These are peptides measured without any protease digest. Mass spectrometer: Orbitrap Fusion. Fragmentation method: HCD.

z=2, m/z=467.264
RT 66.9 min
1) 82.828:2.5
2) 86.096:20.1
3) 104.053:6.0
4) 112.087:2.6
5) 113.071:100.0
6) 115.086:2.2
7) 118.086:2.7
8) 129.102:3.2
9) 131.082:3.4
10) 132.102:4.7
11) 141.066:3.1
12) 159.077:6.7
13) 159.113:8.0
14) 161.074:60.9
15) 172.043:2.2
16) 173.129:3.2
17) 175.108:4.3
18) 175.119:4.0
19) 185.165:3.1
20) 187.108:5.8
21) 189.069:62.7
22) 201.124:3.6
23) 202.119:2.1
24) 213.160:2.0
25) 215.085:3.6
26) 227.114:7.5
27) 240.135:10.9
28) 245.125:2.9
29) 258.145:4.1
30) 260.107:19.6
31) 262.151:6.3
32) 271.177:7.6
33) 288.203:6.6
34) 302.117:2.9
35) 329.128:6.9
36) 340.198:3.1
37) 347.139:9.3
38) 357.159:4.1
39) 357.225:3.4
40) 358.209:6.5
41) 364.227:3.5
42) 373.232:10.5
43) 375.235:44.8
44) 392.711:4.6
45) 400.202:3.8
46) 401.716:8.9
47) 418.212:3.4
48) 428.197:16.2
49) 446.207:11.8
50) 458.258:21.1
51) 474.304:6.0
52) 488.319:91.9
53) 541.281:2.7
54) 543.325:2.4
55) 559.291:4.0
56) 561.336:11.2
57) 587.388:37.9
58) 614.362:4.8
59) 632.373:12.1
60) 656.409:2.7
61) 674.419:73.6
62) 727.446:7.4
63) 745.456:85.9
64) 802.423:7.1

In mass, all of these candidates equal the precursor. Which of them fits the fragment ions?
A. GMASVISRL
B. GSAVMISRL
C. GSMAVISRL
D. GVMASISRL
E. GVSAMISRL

Result: A, GMASVISRL. b and y ions that find a matching peak: 15 for A, 8 for B, 10 for C, 8 for D and 8 for E.

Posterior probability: 99%
Annotated peaks: 132.102 -> y1, 288.203 -> y2, 375.235 -> y3, 488.319 -> y4, 587.388 -> y5, 674.419 -> y6, 745.456 -> y7, 373.232 -> y7^2+, 189.069 -> b2, 260.107 -> b3, 347.139 -> b4, 446.207 -> b5, 559.291 -> b6, 802.423 -> b8, 401.716 -> b8^2+, 271.177 -> y2-NH3, 357.225 -> y3-H2O, 358.209 -> y3-NH3, 656.409 -> y6-H2O, 727.446 -> y7-H2O, 364.227 -> y7-H2O^2+, 329.128 -> b4-H2O, 428.197 -> b5-H2O, 541.281 -> b6-H2O, 392.711 -> b8-H2O^2+, 161.074 -> a2, 418.212 -> a5, 458.258 -> precursor-H2O^2+, 131.082 -> internal AS-CO, 141.066 -> internal AS-H2O, 159.077 -> internal AS, 159.113 -> internal SV-CO, 173.129 -> internal IS-CO, 185.165 -> internal VI-CO, 187.108 -> internal SV, 201.124 -> internal IS, 213.160 -> internal VI, 240.135 -> internal ASV-H2O, 258.145 -> internal ASV, 86.096 -> imm. L/I, 104.053 -> imm. M, 112.087 -> imm. R-NH3